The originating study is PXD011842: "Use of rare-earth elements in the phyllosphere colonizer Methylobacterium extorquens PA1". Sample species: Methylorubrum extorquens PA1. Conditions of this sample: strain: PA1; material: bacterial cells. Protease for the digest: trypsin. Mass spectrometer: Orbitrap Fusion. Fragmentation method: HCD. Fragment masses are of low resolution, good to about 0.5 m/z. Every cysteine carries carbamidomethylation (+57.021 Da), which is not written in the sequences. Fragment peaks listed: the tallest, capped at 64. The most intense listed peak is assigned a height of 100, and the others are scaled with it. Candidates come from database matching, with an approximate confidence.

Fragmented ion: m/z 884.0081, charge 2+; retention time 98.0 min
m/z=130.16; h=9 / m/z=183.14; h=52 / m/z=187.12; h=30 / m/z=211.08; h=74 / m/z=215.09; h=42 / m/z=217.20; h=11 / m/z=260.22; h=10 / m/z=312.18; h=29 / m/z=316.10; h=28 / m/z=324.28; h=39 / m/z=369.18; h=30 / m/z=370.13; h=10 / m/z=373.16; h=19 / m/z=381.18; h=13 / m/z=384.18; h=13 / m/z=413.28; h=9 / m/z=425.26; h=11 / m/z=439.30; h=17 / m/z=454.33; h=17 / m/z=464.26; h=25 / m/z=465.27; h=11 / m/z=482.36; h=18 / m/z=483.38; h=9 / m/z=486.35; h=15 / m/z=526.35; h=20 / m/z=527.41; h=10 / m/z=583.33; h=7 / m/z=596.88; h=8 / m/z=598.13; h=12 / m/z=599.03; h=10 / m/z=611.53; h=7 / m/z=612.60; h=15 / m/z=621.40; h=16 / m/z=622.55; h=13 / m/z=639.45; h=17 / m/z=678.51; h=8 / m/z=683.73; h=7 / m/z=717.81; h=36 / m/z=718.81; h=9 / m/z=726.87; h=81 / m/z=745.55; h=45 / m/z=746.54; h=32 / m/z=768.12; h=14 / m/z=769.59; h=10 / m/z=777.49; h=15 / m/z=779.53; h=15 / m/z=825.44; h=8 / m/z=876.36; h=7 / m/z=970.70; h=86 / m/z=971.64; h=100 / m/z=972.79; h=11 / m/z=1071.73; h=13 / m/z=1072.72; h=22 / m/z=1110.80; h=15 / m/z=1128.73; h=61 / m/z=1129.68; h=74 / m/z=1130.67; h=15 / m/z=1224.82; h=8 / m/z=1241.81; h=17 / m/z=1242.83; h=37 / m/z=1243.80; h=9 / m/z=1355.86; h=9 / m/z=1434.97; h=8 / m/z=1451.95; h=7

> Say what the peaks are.
260.22 y2+ +LK, 745.55 y6+, 970.70 y8+ +PQ, 1071.73 y9+ +T, 1128.73 y10+ +G, 1241.81 y11+ +L, 1451.95 y13+ +PL, 726.87 y13++, 215.09 b2+ +DV, 316.10 b3+ +T, 413.28 b4+ +P, 526.35 b5+ +L, 639.45 b6+ +L, 130.16 y1-NH3+, 1224.82 y11-NH3+, 612.60 y11-H2O++, 1434.97 y13-NH3+, 768.12 y14-H2O++, 621.40 b6-H2O+, 678.51 b7-H2O+, 779.53 b8-H2O+, 187.12 a2+, 611.53 a6+

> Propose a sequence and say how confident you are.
{"DVTPLLGTPQPFQILK": 0.99}